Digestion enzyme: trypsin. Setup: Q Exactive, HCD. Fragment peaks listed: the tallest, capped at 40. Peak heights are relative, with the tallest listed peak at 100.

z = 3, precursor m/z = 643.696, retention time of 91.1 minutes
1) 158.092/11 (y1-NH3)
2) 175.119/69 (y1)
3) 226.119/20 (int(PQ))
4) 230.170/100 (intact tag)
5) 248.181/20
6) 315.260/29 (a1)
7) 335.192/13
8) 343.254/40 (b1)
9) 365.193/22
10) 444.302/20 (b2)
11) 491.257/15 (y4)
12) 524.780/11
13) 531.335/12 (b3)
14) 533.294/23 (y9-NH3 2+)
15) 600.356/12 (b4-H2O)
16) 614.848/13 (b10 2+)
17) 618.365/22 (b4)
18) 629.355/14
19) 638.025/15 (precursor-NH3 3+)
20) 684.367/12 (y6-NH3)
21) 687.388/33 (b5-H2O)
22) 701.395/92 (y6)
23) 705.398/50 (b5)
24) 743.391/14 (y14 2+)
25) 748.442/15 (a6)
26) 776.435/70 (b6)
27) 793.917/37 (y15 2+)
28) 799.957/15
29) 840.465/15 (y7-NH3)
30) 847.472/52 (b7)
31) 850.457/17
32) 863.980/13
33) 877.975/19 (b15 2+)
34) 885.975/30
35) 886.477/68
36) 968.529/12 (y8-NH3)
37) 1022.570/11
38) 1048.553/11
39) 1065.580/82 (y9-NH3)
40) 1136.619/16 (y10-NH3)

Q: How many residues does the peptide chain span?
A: 16 amino acid residues.

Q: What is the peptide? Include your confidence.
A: [+229.1629]-LTSSSAAPQRPISTQR, firm, 99%

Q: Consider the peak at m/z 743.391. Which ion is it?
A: Ion y14 2+ is the peak at m/z 743.391: the last 14 residues (SSSAAPQRPISTQR), charge 2+.

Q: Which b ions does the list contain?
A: b1, b2, b3, b4, b5, b6, b7, b10 and b15.